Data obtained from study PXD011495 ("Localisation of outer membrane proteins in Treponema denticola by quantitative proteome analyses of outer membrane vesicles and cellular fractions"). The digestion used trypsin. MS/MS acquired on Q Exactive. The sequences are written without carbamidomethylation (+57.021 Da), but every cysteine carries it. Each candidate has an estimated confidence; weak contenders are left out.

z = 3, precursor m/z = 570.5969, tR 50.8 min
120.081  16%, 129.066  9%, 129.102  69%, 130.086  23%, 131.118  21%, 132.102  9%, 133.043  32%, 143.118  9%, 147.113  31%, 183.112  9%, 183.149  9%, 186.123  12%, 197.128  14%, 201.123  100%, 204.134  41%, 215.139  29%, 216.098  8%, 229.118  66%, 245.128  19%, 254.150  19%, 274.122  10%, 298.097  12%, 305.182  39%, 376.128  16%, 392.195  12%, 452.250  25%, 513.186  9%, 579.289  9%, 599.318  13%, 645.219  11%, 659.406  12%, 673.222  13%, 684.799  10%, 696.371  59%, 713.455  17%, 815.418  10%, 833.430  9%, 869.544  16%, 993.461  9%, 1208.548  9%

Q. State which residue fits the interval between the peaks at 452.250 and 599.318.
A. Gap of 147.068 observed, consistent with residue mass 147.068 for phenylalanine (F).

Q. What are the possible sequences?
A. VEICSQCHPFFTGK
Match probability: 99%
Next best: nothing close

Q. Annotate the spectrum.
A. 120.08 Imm-F; 129.10 y1-H2O; 130.09 y1-NH3; 133.04 Imm-C(cam); 147.11 y1; 186.12 y2-H2O; 201.12 a2; 204.13 y2; 216.10 int. SQ; 229.12 b2; 245.13 int. PF; 274.12 int. IC; 298.10 int. CH; 305.18 y3; 376.13 int. CSQ; 392.20 int. PFF; 452.25 y4; 513.19 int. SQCH; 599.32 y5; 684.80 y11^2; 696.37 y6; 815.42 y7-H2O; 833.43 y7; 993.46 y8; 1208.55 y10